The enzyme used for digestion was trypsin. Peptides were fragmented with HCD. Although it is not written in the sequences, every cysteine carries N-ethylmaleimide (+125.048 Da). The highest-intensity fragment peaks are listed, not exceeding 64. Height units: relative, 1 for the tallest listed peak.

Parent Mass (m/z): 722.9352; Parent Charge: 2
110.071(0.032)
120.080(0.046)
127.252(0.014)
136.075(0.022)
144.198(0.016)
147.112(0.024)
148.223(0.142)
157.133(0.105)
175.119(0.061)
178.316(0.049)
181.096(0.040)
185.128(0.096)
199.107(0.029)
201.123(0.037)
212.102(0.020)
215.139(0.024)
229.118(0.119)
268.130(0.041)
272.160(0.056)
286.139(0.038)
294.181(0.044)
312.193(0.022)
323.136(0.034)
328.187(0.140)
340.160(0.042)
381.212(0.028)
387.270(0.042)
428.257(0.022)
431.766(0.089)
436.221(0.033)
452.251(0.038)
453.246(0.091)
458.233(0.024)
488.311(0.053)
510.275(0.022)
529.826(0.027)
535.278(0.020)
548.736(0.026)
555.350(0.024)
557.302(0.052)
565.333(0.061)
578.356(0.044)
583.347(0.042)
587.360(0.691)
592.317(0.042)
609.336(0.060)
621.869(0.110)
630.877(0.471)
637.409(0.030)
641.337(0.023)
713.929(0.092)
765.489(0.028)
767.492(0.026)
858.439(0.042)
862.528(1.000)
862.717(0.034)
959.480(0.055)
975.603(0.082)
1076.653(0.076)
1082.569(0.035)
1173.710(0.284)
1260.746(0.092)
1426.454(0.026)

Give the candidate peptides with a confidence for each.
ALSPTLPQHLLVR
Confidence: 99%
Lower-ranked matches: n/a

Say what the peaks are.
H immonium (110.071), a2 (157.133), y1 (175.119), int(PT-H2O) (181.096), b2 (185.128), int(PT) (199.107), int(LS) (201.123), int(TL) (215.139), int(SPT-H2O) (268.130), b3 (272.160), int(SPT) (286.139), int(PTL-H2O) (294.181), int(PTL) (312.193), y3 (387.270), y7++ (431.766), b5-H2O (452.251), y8++ (488.311), y9-H2O++ (529.826), a6 (555.350), b6-H2O (565.333), y10-H2O++ (578.356), b6 (583.347), y10++ (587.360), y11-H2O++ (621.869), y11++ (630.877), y5 (637.409), precursor-H2O++ (713.929), y7 (862.528), y8 (975.603), y9 (1076.653), y10 (1173.710), y11 (1260.746)

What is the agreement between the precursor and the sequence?
m/z calculated: 722.9354. Resulting error: -0.2 ppm.

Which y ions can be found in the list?
y1, y3, y5, y7, y8, y9, y10 and y11.

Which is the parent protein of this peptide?
RHTO0S28e01860g1_1 (RHTO0S_28e01860g, A0A061BRG6, Rhodotorula toruloides), residues 213 to 225; it is shared, with other genes numbering 3.

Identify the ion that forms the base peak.
Peak m/z 862.528 -> y7: the last 7 residues (PQHLLVR), charge 1+.